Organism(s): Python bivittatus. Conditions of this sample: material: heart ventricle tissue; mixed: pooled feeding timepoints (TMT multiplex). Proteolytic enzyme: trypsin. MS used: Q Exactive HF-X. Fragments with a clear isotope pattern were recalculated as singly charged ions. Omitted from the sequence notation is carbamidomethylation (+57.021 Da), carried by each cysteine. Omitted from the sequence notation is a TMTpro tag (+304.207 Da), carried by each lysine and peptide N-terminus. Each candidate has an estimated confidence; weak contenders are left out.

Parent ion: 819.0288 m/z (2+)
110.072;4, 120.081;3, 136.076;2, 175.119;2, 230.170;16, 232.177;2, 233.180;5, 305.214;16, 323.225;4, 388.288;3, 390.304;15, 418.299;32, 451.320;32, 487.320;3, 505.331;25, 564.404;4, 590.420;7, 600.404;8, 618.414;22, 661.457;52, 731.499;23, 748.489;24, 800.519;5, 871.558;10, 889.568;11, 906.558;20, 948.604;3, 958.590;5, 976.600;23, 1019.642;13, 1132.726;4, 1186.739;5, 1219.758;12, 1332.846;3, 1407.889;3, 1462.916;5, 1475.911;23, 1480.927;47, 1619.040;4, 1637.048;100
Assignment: ISILSASPLK, 99%
Mods: only the fixed ones | Formula: C63[13C]14H135N13[15N]4O20 | Theoretical neutral mass: 1636.0420 Da | Mass error: +0.6 ppm | Intensity explained: 79% | Bonds covered: 8 of 9 | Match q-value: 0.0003 | Protein: Myomesin-3 (MYOM3, A0A9F2N3M7) | Stretches of unproven order: S5-A6
Fragment ions:
110.072;4 = unknown, 120.081;3 = unknown, 136.076;2 = unknown, 175.119;2 = unknown, 230.170;16 = unknown, 232.177;2 = unknown, 233.180;5 = unknown, 305.214;16 = intact tag, 323.225;4 = unknown, 388.288;3 = unknown, 390.304;15 = a1, 418.299;32 = b1, 451.320;32 = y1, 487.320;3 = b2-18, 505.331;25 = b2, 564.404;4 = y2, 590.420;7 = a3, 600.404;8 = b3-18, 618.414;22 = b3, 661.457;52 = y3, 731.499;23 = b4, 748.489;24 = y4, 800.519;5 = b5-18, 871.558;10 = b6-18, 889.568;11 = b6, 906.558;20 = y6, 948.604;3 = a7, 958.590;5 = b7-18, 976.600;23 = b7, 1019.642;13 = y7, 1132.726;4 = y8, 1186.739;5 = b9, 1219.758;12 = y9, 1332.846;3 = unknown, 1407.889;3 = unknown, 1462.916;5 = unknown, 1475.911;23 = unknown, 1480.927;47 = unknown, 1619.040;4 = unknown, 1637.048;100 = p